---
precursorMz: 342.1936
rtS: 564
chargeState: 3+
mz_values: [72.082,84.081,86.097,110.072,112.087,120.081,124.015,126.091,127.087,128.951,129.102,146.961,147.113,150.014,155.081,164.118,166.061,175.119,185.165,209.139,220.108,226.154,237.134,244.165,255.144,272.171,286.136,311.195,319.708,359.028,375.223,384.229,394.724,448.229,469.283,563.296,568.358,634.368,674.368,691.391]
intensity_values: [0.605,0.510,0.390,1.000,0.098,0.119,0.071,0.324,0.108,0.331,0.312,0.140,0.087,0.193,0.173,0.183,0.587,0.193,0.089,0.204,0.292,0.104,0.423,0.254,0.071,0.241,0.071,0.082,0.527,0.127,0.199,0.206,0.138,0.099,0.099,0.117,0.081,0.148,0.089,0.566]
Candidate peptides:
1) VHPGSFRPK 0.99
Elemental formula: C47H73N15O11
Calculated mass: 1023.5614 Da
Precursor mass error: -2.4 ppm
Explained intensity: 49%
Bonds covered: 5 of 8
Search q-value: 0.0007
Taxon: Homo sapiens
Measured neutral mass: 1023.559 Da
Order not fixed by the main ion series: V1-H2, S5-R7
Peak annotations:
147.113 → y1 +K
244.165 → y2 +P
634.368 → y5 +SFR
691.391 → y6 +G
394.724 → y7²⁺ +P
237.134 → b2 +VH
129.102 → y1-H2O
226.154 → y2-H2O
674.368 → y6-NH3
209.139 → a2
448.229 → internal GSFR
72.082 → imm V
84.081 → imm K-NH3
110.072 → imm H
112.087 → imm R-NH3
120.081 → imm F

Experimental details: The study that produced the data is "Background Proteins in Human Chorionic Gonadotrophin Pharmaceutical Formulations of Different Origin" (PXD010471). In terms of species, the sample is from Homo sapiens. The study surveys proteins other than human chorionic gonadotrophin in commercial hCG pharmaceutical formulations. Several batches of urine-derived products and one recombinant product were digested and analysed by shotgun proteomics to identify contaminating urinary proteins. Digestion enzyme: trypsin. Tandem mass spectra were obtained on Q Exactive by means of HCD fragmentation.